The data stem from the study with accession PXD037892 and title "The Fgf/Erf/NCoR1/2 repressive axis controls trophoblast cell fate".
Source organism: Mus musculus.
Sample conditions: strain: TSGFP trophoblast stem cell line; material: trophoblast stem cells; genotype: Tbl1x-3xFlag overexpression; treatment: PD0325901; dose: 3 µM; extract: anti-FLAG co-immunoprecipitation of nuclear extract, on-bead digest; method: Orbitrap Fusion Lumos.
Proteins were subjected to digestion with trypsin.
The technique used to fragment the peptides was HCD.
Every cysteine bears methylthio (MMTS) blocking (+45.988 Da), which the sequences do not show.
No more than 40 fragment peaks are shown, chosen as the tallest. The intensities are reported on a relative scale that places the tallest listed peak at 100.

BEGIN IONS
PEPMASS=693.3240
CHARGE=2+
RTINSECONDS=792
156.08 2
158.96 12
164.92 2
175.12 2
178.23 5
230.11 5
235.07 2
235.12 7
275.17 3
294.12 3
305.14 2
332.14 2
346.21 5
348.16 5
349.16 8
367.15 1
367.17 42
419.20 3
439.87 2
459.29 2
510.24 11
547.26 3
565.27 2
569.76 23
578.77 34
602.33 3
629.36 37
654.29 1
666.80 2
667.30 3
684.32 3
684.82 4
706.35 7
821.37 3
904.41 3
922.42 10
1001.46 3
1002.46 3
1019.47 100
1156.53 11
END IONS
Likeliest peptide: TQHPTDANATSSR (very high, 99%)
Molecular formula: C54H88N20O23
Error: +0.2 ppm
Intensity explained: 74%
Bonds covered: 6 of 12
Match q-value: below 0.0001
Species: Mus musculus
Precursor neutral mass: 1384.633 Da
Peaks accounted for: 175.12 (y1) | 706.35 (y7) | 821.37 (y8) | 922.42 (y9) | 1019.47 (y10) | 510.24 (y10(2+)) | 1156.53 (y11) | 578.77 (y11(2+)) | 230.11 (b2) | 367.17 (b3) | 565.27 (b5) | 904.41 (y9-H2O) | 1001.46 (y10-H2O) | 569.76 (y11-H2O(2+)) | 349.16 (b3-H2O) | 547.26 (b5-H2O) | 684.32 (parent-H2O(2+)) | 684.82 (parent-NH3(2+)) | 235.12 (internal-HP) | 1002.46 (y10-H2O 13C)